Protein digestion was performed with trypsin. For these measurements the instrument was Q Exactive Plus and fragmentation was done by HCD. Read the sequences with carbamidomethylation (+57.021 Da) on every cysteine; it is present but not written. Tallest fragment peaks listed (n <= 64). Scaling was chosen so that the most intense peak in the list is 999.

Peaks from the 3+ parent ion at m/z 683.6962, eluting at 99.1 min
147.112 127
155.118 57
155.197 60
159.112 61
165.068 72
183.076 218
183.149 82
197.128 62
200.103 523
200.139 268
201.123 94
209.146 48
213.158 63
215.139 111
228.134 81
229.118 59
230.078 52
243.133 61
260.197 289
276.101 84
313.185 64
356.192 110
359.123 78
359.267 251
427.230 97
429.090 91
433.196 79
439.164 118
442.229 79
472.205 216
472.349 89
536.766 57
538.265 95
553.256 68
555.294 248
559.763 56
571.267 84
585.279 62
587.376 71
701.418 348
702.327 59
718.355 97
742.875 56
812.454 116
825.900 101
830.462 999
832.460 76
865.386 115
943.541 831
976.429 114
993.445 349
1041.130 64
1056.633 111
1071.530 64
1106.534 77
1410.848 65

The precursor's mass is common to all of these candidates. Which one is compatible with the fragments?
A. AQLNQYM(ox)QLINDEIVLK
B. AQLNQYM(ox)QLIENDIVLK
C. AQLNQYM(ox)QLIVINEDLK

B
For the b and y ions, the match counts are 15 for A, 17 for B and 13 for C.

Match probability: 99%
Assigned peaks:
830.462,y7
943.541,y8
200.103,b2
993.445,b8
701.418,y6
260.197,y2
200.139,internal-LN-CO
359.267,y3
555.294,b5
183.076,b2-NH3
472.205,internal-IEND
147.112,y1
439.164,internal-QYM(ox)
812.454,y7-H2O
865.386,b7
976.429,b8-NH3
1056.633,y9
215.139,internal-IE-CO
356.192,internal-QLN
427.230,b4
718.355,b6
538.265,b5-NH3
201.123,internal-DI-CO
472.349,y4
276.101,internal-M(ox)Q
228.134,internal-LN
442.229,internal-NDIV
359.123,internal-END
1106.534,b9
587.376,y5
313.185,b3
213.158,internal-IV
243.133,internal-IE
229.118,internal-DI
230.078,internal-ND